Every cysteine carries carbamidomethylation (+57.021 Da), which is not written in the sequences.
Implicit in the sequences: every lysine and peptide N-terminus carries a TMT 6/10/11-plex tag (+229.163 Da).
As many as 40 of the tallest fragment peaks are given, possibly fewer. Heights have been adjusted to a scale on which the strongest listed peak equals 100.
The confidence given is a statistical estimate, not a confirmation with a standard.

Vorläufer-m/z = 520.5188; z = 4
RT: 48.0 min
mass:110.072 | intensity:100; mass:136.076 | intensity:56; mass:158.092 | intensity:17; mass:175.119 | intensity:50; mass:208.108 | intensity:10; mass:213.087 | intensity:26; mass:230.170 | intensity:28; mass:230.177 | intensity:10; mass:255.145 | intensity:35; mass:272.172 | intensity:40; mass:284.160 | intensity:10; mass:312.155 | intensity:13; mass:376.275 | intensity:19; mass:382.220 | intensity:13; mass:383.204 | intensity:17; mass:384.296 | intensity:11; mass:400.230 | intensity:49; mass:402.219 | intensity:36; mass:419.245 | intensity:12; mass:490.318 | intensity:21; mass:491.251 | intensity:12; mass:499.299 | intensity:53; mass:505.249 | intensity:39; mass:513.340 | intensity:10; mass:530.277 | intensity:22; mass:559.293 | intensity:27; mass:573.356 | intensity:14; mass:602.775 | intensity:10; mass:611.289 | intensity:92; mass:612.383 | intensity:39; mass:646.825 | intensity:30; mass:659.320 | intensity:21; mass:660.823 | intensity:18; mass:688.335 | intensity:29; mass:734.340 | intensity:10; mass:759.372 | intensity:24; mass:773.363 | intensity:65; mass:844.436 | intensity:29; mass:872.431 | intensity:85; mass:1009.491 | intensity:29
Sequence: GDQENVHPDVM[Oxidation]LVQPR (0.99)
Chemical formula: C85[13C]4H144N25[15N]O29S; Monoisotopic mass: 2078.0418 Da; Error: +2.1 ppm; Bond coverage: 13 of 15; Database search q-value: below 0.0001; Protein: Importin subunit beta-1 (KPNB1, Q14974); Location: 778-793; Organism: Homo sapiens
Peak annotations:
mass:110.072 | intensity:100 | ion:Imm-H; mass:136.076 | intensity:56 | ion:n/a; mass:158.092 | intensity:17 | ion:y1-NH3+; mass:175.119 | intensity:50 | ion:y1+; mass:208.108 | intensity:10 | ion:n/a; mass:213.087 | intensity:26 | ion:internal-PD; mass:230.170 | intensity:28 | ion:whole tag; mass:230.177 | intensity:10 | ion:n/a; mass:255.145 | intensity:35 | ion:y2-NH3+; mass:272.172 | intensity:40 | ion:y2+; mass:284.160 | intensity:10 | ion:n/a; mass:312.155 | intensity:13 | ion:internal-PDV; mass:376.275 | intensity:19 | ion:n/a; mass:382.220 | intensity:13 | ion:y3-H2O+; mass:383.204 | intensity:17 | ion:y3-NH3+; mass:384.296 | intensity:11 | ion:n/a; mass:400.230 | intensity:49 | ion:y3+; mass:402.219 | intensity:36 | ion:b2+; mass:419.245 | intensity:12 | ion:n/a; mass:490.318 | intensity:21 | ion:n/a; mass:491.251 | intensity:12 | ion:n/a; mass:499.299 | intensity:53 | ion:y4+; mass:505.249 | intensity:39 | ion:b7++; mass:513.340 | intensity:10 | ion:n/a; mass:530.277 | intensity:22 | ion:b3+; mass:559.293 | intensity:27 | ion:n/a; mass:573.356 | intensity:14 | ion:n/a; mass:602.775 | intensity:10 | ion:b9-NH3++; mass:611.289 | intensity:92 | ion:b9++; mass:612.383 | intensity:39 | ion:y5+; mass:646.825 | intensity:30 | ion:n/a; mass:659.320 | intensity:21 | ion:b4+; mass:660.823 | intensity:18 | ion:b10++; mass:688.335 | intensity:29 | ion:n/a; mass:734.340 | intensity:10 | ion:b11++; mass:759.372 | intensity:24 | ion:n/a; mass:773.363 | intensity:65 | ion:b5+; mass:844.436 | intensity:29 | ion:a6+; mass:872.431 | intensity:85 | ion:b6+; mass:1009.491 | intensity:29 | ion:b7+

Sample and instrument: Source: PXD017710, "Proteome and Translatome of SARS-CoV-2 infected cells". Sample species: Homo sapiens. Recorded for this sample: run type: fraction series; material: cells; fraction: 2. Peptides were generated by digestion with trypsin. Fragmentation was carried out by HCD, with Q Exactive HF as the instrument.